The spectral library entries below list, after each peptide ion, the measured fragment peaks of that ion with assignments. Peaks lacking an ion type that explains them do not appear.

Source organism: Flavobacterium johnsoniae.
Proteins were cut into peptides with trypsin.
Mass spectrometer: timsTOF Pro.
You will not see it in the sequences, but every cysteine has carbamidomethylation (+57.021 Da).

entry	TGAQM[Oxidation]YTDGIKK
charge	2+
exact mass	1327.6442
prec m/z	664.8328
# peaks
445.309;153 (y_4)
560.343;215 (y_5)
614.306;212 (y_11(2+))
632.830;317 (prec-CH4SO(2+))
651.250;176 (b_6-NH3)
661.391;216 (y_6)
751.316;213 (b_7-H2O)
824.464;128 (y_7)
971.501;555 (y_8)
1035.545;156 (y_9-CH4SO)
1082.524;999 (y_9-NH3)
How sure: 99%

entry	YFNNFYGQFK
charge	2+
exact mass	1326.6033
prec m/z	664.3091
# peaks
283.143;383 (a_2)
349.152;82 (int(YGQ))
425.182;152 (b_3)
479.263;527 (y_4)
642.322;920 (y_5)
789.394;378 (y_6)
903.438;505 (y_7)
1000.445;151 (y_8-NH3)
1017.483;999 (y_8)
1147.527;108 (y_9-NH3)
1164.549;173 (y_9)
How sure: 99%